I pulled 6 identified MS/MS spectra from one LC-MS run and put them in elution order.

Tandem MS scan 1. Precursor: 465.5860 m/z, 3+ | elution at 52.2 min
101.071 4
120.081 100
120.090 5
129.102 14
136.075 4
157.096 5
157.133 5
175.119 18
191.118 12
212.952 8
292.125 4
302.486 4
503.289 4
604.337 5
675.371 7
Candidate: FAPSGFLATKAER
Confidence: 90%
Molecular formula: C64H99N17O18
Mass error: +0.6 ppm
Neutral mass: 1393.736 Da
Fragment assignments: Imm-F at 120.081; y1 at 175.119; a2 at 191.118; y6 at 675.371; y5 at 604.337; y4 at 503.289

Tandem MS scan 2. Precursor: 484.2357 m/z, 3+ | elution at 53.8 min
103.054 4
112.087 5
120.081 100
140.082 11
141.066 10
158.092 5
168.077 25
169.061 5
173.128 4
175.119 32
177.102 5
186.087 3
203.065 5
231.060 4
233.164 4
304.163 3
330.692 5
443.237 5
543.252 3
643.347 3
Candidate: QGFLDDDSLRER
Confidence: 90%
Molecular formula: C60H95N19O23
Mass error: +0.3 ppm
Neutral mass: 1449.685 Da
Fragment assignments: Imm-F at 120.081; y1 at 175.119; b2-H2O at 168.077; y3-NH3 at 443.237; a2 at 158.092; y5(2+) at 330.692; int DS at 203.065; b2-NH3 at 169.061; Imm-R-NH3 at 112.087; int DD at 231.060; b2 at 186.087; y5-NH3 at 643.347; b5-H2O at 543.252; y2 at 304.163

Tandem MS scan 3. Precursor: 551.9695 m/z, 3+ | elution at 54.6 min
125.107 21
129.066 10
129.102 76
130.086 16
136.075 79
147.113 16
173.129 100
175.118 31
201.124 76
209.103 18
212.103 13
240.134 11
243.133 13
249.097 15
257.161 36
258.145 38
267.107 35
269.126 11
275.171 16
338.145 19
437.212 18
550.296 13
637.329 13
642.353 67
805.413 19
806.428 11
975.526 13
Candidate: LSLVEHAVYPNGVQK
Confidence: 90%
Molecular formula: C75H120N20O22
Mass error: -1.2 ppm
Neutral mass: 1652.887 Da
Fragment assignments: a2 at 173.129; Imm-Y at 136.075; b2 at 201.124; y1-H2O at 129.102; y6 at 642.353; y2-NH3 at 258.145; y2-H2O at 257.161; int EH at 267.107; int EHA at 338.145; y7 at 805.413; int HA at 209.103; int VEHA at 437.212; y1 at 147.113; y2 at 275.171; y1-NH3 at 130.086; int EH-H2O at 249.097; int PN at 212.103; y9 at 975.526; int PNG at 269.126

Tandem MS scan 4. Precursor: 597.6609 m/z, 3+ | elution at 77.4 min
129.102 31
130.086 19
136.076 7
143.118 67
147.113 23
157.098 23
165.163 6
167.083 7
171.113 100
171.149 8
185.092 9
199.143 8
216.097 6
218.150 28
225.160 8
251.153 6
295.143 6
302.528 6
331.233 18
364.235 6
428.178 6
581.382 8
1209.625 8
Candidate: VAVPSQDDADVLHIIAK
Confidence: 90%
Molecular formula: C79H131N21O26
Mass error: +1.9 ppm
Neutral mass: 1789.961 Da
Fragment assignments: b2 at 171.113; a2 at 143.118; y1-H2O at 129.102; y2 at 218.150; int PS-CO at 157.098; y1 at 147.113; y1-NH3 at 130.086; y3 at 331.233; int PS at 185.092; y5 at 581.382; int PS-H2O at 167.083; int SQ at 216.097; int LHI at 364.235; int PSQD at 428.178; int LH at 251.153

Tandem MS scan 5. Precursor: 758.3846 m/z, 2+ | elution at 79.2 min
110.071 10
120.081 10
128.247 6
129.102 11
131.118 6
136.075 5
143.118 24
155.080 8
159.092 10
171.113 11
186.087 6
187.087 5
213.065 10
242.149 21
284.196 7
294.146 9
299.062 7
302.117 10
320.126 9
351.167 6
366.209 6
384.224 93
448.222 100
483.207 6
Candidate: GLIQGWQDGIPGM(+15.99)K
Confidence: 90%
Molecular formula: C67H106N18O20S
Mass error: -0.3 ppm
Neutral mass: 1514.755 Da
Fragment assignments: y4 at 448.222; y4-CH4SO at 384.224; a2 at 143.118; int IQ at 242.149; y1-H2O at 129.102; b2 at 171.113; Imm-W at 159.092; int PGM(+15.99) at 302.117; y2 at 294.146; int PG at 155.080; b3 at 284.196; y3 at 351.167; int QG at 186.087

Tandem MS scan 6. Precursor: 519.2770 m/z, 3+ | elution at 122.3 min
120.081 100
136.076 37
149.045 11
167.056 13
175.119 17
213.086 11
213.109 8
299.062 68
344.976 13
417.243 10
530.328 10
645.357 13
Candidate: YVFAPSVFDILER
Confidence: 90%
Molecular formula: C75H110N16O20
Mass error: +0.6 ppm
Neutral mass: 1554.809 Da
Fragment assignments: Imm-F at 120.081; Imm-Y at 136.076; y1 at 175.119; y5 at 645.357; y4 at 530.328; y3 at 417.243

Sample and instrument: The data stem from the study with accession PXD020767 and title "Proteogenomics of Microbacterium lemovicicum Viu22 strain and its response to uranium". The biological material was derived from Microbacterium sp. LEw-1055. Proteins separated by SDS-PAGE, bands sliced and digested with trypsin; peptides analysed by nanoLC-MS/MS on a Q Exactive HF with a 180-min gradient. Sample conditions: strain: Viu22. Enzymatic digestion was performed using trypsin. MS/MS acquired on Q Exactive HF.